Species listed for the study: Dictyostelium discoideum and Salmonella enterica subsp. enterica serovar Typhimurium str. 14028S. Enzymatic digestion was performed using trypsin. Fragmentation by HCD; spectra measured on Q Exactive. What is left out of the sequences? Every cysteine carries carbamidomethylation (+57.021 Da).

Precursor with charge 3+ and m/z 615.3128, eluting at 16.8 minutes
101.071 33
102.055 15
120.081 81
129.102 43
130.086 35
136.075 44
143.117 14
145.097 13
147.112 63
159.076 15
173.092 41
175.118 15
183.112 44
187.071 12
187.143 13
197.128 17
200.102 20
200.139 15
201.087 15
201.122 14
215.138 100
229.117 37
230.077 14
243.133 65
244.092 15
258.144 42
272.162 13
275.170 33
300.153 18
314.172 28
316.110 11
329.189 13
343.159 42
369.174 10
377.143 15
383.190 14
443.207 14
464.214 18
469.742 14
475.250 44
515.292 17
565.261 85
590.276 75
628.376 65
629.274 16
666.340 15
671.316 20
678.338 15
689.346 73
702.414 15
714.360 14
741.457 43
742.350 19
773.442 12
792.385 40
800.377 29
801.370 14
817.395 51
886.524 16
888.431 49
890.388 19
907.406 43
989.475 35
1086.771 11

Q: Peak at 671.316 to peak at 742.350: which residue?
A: The peaks are 71.034 apart, matching alanine (A) with residue mass 71.037.

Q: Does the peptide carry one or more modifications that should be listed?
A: No modifications to list.

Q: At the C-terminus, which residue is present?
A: K, lysine.

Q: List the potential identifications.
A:
  LEAEIDALTAQVDAEQK, probability 99%

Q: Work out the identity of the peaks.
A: a2 215.138, y5 590.276, y6 689.346, b2 243.133, y1 147.112, y7 817.395, y8 888.431, y4 475.250, y1-H2O 129.102, int QVD 343.159, y2-NH3 258.144, int TA 173.092, y15-H2O++ 792.385, int ID 229.117, y9 989.475, y1-NH3 130.086, y2 275.170, imm(Q) 101.071, y7-NH3 800.377, b3 314.172, b6 671.316, int AQ 200.102, b7 742.350, int IDA 300.153, int DA-CO 159.076, int EA 201.087, imm(E) 102.055, a7 714.360, int ID-CO 201.122, b4 443.207, int TA-CO 145.097, int DA 187.071, int DAE 316.110
Probably mixed in: FDNLILSVPGR/2 at m/z 615.85, with y1 175.118, y3 329.189, b3 377.143, y5 515.292, y6 628.376, y7 741.457